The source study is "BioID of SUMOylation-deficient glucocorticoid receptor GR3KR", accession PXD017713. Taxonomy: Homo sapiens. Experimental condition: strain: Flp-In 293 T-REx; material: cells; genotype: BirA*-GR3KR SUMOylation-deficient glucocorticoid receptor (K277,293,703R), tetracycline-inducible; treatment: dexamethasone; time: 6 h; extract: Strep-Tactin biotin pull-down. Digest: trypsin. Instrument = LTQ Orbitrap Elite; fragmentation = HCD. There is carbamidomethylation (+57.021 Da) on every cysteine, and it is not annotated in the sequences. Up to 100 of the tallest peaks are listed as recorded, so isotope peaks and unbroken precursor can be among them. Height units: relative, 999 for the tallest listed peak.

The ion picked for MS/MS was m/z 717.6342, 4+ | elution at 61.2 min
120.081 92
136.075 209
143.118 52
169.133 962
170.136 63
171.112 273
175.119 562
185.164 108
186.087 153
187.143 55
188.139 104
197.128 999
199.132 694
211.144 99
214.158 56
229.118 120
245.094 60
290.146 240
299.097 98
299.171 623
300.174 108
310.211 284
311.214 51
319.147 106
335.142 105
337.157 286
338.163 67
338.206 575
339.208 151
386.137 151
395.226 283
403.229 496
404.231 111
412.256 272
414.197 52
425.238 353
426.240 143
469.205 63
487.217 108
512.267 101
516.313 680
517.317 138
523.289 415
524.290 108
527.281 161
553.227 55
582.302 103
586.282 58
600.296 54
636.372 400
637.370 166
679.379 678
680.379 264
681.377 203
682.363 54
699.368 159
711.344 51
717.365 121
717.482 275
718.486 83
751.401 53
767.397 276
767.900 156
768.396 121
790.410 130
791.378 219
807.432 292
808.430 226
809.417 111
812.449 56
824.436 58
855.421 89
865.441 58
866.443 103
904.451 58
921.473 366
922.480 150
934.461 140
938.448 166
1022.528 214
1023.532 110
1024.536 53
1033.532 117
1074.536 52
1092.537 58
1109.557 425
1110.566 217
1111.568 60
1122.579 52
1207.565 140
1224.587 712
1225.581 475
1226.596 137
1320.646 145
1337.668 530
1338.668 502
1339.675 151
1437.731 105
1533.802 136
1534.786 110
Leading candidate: [Gln->pyro-Glu]-QILGQLDGGSVAVLPVIDSTNQYLLDR
Reliability: 99%
Chemical formula: C127H207N33O42 | Protein match: Bifunctional ligase/repressor BirA (birA, P06709) | Position in protein: 71-97 | Protein's organism: Escherichia coli
Assigned peaks: 175.119: y1 +R; 290.146: y2 +D; 403.229: y3 +L; 516.313: y4 +L; 679.379: y5 +Y; 807.432: y6 +Q; 921.473: y7 +N; 1022.528: y8 +T; 1109.557: y9 +S; 1224.587: y10 +D; 1337.668: y11 +I; 1533.802: y13 +PV; 767.397: y13 2+; 338.206: b3 +[Gln->pyro-Glu]-QIL; 395.226: b4 +G; 523.289: b5 +Q; 636.372: b6 +L; 751.401: b7 +D; 865.441: b9 +GG; 1122.579: b12 +SVA; 904.451: y7-NH3; 1092.537: y9-NH3; 1207.565: y10-NH3; 1320.646: y11-NH3; 790.410: b8-H2O; 934.461: b10-H2O; 1033.532: b11-H2O; 197.128: a2; 310.211: a3; 143.118: internal-LG-CO; 171.112: internal-LG; 186.087: internal-GQ; 211.144: internal-LP; 229.118: internal-LD; 299.171: internal-LGQ; 412.256: internal-ILGQ; 414.197: internal-GQLD; 425.238: internal-PVID; 512.267: internal-PVIDS; 136.075: imm. Y; 300.174: internal-LGQ iso1; 311.214: a3 iso1; 339.208: b3 iso1; 404.231: y3 iso1; 426.240: internal-PVID iso1; 517.317: y4 iso1; 524.290: b5 iso1; 637.370: b6 iso1; 680.379: y5 iso1; 681.377: y5 iso2; 767.900: y13 2+ iso1; 768.396: y13 2+ iso2; 808.430: y6 iso1; 922.480: y7 iso1; 1023.532: y8 iso1; 1024.536: y8 iso2; 1110.566: y9 iso1; 1111.568: y9 iso2; 1225.581: y10 iso1; 1338.668: y11 iso1; 1339.675: y11 iso2